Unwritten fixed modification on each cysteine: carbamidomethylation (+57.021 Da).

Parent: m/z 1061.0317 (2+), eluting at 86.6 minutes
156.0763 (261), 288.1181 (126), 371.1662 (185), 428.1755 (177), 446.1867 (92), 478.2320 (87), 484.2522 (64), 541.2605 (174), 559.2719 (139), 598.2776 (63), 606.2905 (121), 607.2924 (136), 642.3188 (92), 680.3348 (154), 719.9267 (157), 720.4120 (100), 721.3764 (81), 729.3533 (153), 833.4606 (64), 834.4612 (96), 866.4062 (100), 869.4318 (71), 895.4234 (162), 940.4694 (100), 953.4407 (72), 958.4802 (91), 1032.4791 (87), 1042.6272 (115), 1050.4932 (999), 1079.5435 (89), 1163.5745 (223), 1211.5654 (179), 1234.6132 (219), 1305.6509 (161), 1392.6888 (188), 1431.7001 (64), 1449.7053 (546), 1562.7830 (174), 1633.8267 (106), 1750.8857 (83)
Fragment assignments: y1 at 156.08, y3 at 371.17, y4 at 484.25, y6 at 642.32, y7 at 729.35, y8 at 866.41, y9 at 953.44, y10 at 1050.49, y11 at 1163.57, y12 at 1234.61, y13 at 1305.65, y15 at 1449.71, y16 at 1562.78, y17 at 1633.83, b6 at 559.27, b11 at 958.48, b19 at 1750.89, y10-H2O at 1032.48, y15-H2O at 1431.70, b6-H2O at 541.26, b10-H2O at 869.43, b11-H2O at 940.47, int. ASE at 288.12
Best candidate: LSASEALGSAALPSHSSAISQH 0.99
Modifications: none; Calculated mass: 2120.0498 Da; Explained intensity: 68%; Bond coverage: 14 of 21; Protein: Alpha-ketoglutarate dehydrogenase component 4 (Kgd4, Q9CQX8); Protein positions: 33-54; Protein's organism: Mus musculus; Measured neutral mass: 2120.049 Da; Residues whose order the peaks leave open: L1-E5, G8-S9, S17-A18, S20-Q21

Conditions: Sample source (organism): Mus musculus. Sample conditions: genotype: wild type. Digestion of the proteins employed trypsin. Acquisition details: instrument Q Exactive Plus, fragmentation HCD.